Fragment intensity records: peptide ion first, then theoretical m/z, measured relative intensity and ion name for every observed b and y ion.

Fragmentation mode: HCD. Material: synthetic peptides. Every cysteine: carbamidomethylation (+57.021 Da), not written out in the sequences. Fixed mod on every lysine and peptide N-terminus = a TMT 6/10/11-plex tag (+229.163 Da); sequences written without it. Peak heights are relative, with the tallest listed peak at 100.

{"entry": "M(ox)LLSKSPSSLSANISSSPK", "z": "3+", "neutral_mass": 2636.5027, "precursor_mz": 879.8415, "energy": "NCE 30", "peak_mz": [376.276,377.206,473.328,560.361,567.852,647.393,659.894,660.372,703.410,734.425,759.952,803.468,838.987,896.008,952.550,961.552,974.559,996.066,1018.075,1032.589,1074.617,1083.098,1119.621,1131.159,1131.624,1232.705], "ab": [54.0,8.0,80.0,26.0,17.0,36.0,17.0,22.0,16.0,100.0,30.0,30.0,40.0,71.0,60.0,38.0,14.0,39.0,28.0,26.0,21.0,33.0,40.0,32.0,18.0,14.0], "annotation": ["y1","b1","y2","y3","b6^2+","y4","b8^2+","y11^2+","b9^2+","y5","b10^2+","b11^2+","b12^2+","b13^2+","b14^2+","y7","y15^2+","b15^2+","y16^2+","y8","y17^2+","b17^2+","y9","y18^2+","b18^2+","y10"]}

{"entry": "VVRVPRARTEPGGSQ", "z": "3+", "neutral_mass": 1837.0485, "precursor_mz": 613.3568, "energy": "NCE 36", "peak_mz": [147.076,234.108,291.130,292.708,329.239,342.242,428.307,445.204,468.819,504.337,578.297,582.388,627.831,697.433,755.416,774.470,802.981,902.433], "ab": [77.0,32.0,6.0,26.0,13.0,4.0,8.0,100.0,15.0,5.0,13.0,13.0,10.0,19.0,7.0,5.0,9.0,13.0], "annotation": ["y1","y2","y3","b3^2+","b1","b4^2+","b2","y5","b6^2+","b7^2+","y11^2+","b8^2+","y12^2+","b10^2+","y14^2+","b12^2+","b13^2+","y9"]}

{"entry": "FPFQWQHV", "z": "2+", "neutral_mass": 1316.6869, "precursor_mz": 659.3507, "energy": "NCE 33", "peak_mz": [255.145,377.239,383.204,474.291,569.283,600.811,621.360,749.418,935.498,941.463,1063.556], "ab": [100.0,35.0,7.0,3.0,7.0,28.0,17.0,71.0,36.0,13.0,74.0], "annotation": ["y2","b1","y3","b2","y4","b7^2+","b3","b4","b5","y7","b6"]}

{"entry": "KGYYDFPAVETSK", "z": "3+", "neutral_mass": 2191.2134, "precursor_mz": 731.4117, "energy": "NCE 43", "peak_mz": [294.218,322.728,376.276,404.260,463.308,485.792,543.305,564.355,587.428,616.839,644.450,665.366,693.398,700.884,792.466,807.513,863.504,960.556,970.576,1085.603,1107.625,1232.672], "ab": [2.0,4.0,14.0,9.0,17.0,5.0,100.0,20.0,6.0,12.0,2.0,6.0,15.0,5.0,7.0,3.0,5.0,5.0,2.0,12.0,1.0,2.0], "annotation": ["b1^2+","b2^2+","y1","b3^2+","y2","b4^2+","b5^2+","y3","b1","b6^2+","b2","b7^2+","y4","b8^2+","y5","b3","y6","y7","b4","b5","y8","b6"]}

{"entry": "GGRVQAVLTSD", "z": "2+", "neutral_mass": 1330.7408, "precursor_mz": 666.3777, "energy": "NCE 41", "peak_mz": [134.045,221.077,287.192,322.124,364.224,399.743,449.277,500.314,505.819,556.343,599.383,599.859,727.441,798.478,897.547,1010.631], "ab": [14.9,59.5,4.1,13.5,33.8,72.9,100.0,10.8,54.1,25.7,21.6,10.8,14.9,41.9,52.7,16.2], "annotation": ["y1","y2","b1","y3","b5^2+","b6^2+","b7^2+","b3","b8^2+","b9^2+","b4","b10^2+","b5","b6","b7","b8"]}

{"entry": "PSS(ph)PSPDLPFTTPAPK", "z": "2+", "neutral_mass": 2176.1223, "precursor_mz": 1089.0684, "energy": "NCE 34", "peak_mz": [376.276,414.255,473.328,544.366,641.418,742.466,843.514,977.418,1087.635,1090.502,1200.719,1412.799,1596.883], "ab": [37.0,9.0,100.0,4.0,66.0,10.0,8.0,9.0,21.0,7.0,11.0,9.0,9.0], "annotation": ["y1","b2","y2","y3","y4","y5","y6","b7","y8","b8","y9","y11","y13"]}

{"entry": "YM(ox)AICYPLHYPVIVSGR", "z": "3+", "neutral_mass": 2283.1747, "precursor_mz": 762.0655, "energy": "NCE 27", "peak_mz": [175.119,319.172,364.227,393.234,418.241,445.758,514.288,531.325,570.830,611.306,619.356,630.393,697.844,700.888,724.390,727.446,779.375,780.903,877.436,884.421,890.509,933.978,946.482,983.512,1027.568,1047.484,1140.652,1237.705,1257.621], "ab": [2.0,1.0,2.0,2.0,3.0,3.0,22.0,2.0,1.0,3.0,17.0,2.0,70.0,6.0,9.0,100.0,55.0,3.0,2.0,9.0,39.0,3.0,1.0,5.0,14.0,16.0,3.0,6.0,12.0], "annotation": ["y1","y3","y7^2+","b1","y4","y8^2+","y9^2+","y5","y10^2+","b3","y11^2+","y6","b9^2+","y12^2+","b4","y7","b10^2+","y13^2+","b12^2+","b5","y8","b13^2+","y16^2+","b14^2+","y9","b6","y10","y11","b8"]}

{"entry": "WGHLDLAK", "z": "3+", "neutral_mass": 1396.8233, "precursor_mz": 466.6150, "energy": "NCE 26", "peak_mz": [280.702,305.669,362.211,376.276,394.758,419.724,447.313,463.287,473.271,476.266,511.785,560.397,610.330,675.424,788.508,838.441], "ab": [2.0,40.0,13.0,20.0,1.0,100.0,45.0,1.0,6.0,18.0,6.0,26.0,30.0,34.0,5.0,2.0], "annotation": ["y3^2+","b3^2+","b4^2+","y1","y5^2+","b5^2+","y2","y6^2+","b2","b6^2+","b7^2+","y3","b3","y4","y5","b5"]}

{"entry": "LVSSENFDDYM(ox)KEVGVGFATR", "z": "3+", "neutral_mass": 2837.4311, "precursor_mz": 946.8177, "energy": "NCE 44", "peak_mz": [175.119,276.167,343.254,347.204,442.323,494.272,529.355,551.294,616.387,650.362,707.383,745.429,806.452,859.472,935.495,990.490,1006.541,1121.568,1236.595], "ab": [41.0,5.0,100.0,6.0,38.0,4.0,24.0,11.0,9.0,6.0,16.0,19.0,19.0,17.0,10.0,5.0,3.0,8.0,10.0], "annotation": ["y1","y2","b1","y3","b2","y4","b3","y5","b4","y6","y7","b5","y8","b6","y9","y15^2+","b7","b8","b9"]}

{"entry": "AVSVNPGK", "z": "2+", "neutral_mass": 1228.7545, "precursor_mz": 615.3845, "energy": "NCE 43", "peak_mz": [301.207,376.276,400.276,433.297,487.308,530.350,586.376,644.393,700.419,743.461,797.472,830.493,854.493,929.562], "ab": [70.0,23.0,40.0,10.0,55.0,100.0,23.0,29.0,41.0,7.0,1.0,14.0,2.0,8.0], "annotation": ["b1","y1","b2","y2","b3","y3","b4","y4","b5","y5","b6","y6","b7","y7"]}

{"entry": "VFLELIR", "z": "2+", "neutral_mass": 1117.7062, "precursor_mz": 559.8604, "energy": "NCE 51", "peak_mz": [175.119,288.203,329.239,401.287,476.307,530.330,589.391,643.414,718.434,790.482,831.518], "ab": [100.0,9.0,60.0,16.0,84.0,3.0,48.0,3.0,36.0,4.0,1.0], "annotation": ["y1","y2","b1","y3","b2","y4","b3","y5","b4","y6","b5"]}